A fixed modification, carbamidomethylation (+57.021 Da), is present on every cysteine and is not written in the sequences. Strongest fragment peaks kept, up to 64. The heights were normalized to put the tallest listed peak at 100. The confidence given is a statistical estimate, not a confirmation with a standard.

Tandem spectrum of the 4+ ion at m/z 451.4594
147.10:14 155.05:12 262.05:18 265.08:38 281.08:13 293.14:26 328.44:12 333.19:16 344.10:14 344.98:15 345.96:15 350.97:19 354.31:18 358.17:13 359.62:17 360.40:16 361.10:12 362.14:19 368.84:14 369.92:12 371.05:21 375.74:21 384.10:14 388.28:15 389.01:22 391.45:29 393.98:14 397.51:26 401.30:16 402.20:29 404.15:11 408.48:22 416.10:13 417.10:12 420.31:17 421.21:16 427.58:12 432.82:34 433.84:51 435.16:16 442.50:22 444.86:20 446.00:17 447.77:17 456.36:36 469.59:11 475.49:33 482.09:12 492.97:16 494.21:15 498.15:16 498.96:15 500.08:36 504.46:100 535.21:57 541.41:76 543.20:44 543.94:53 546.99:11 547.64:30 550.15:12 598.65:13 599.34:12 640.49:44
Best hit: YESGSGHSSGLGHRESR (very high, 99%)
Formula: C72H111N27O28
Precursor mass error: -0.4 ppm
Matched intensity: 21%
Backbone bonds with an ion: 6 of 16
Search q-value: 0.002
Precursor neutral mass: 1801.808 Da
Termini: one end was not made by the enzyme
Ion assignments: {"391.45": "y3+", "456.36": "y8++", "475.49": "b10++", "500.08": "y9++", "504.46": "y15+++", "547.64": "y4+ or y16+++", "640.49": "y12++"}

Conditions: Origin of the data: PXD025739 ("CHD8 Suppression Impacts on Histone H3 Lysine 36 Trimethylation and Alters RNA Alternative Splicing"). The analysed material came from Homo sapiens. Experimental condition: strain: iPSC-derived neural progenitor line GM8330-8; material: nuclear fraction; treatment: CHD8 immunoprecipitation (antibody NB100-60417, N-terminal); extract: co-immunoprecipitate, in-gel trypsin digest. Protein digestion was performed with trypsin. Run on Orbitrap Fusion, fragmented with HCD. Fragment m/z values are accurate only to about 0.5.